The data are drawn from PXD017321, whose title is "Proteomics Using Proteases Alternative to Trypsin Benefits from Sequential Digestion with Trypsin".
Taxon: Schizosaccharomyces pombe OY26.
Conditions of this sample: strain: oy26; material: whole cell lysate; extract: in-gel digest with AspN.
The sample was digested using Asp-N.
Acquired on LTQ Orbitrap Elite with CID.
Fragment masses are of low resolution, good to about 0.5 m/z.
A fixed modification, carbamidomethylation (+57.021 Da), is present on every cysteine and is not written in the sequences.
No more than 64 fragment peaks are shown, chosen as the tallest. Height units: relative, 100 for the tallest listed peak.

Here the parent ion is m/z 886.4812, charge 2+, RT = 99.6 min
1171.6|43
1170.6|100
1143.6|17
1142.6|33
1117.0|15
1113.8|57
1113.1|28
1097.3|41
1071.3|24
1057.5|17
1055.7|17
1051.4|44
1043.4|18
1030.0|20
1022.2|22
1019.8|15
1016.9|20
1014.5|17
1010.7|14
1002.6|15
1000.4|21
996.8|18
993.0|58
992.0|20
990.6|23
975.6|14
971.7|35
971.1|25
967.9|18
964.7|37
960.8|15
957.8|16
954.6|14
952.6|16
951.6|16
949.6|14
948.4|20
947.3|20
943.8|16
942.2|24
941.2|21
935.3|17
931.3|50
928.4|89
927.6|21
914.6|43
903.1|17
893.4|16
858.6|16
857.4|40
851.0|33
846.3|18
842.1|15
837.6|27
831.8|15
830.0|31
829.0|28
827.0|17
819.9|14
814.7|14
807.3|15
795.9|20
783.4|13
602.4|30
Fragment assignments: y5 (602.4), b8 (837.6), b9 +Y (1000.4), b10 +G (1057.5), b11 +I (1170.6), b11+i (1171.6)
Call: DRPGGLLQYGIPNMKL [moderate, 80%]; none of these [very weak, 20%]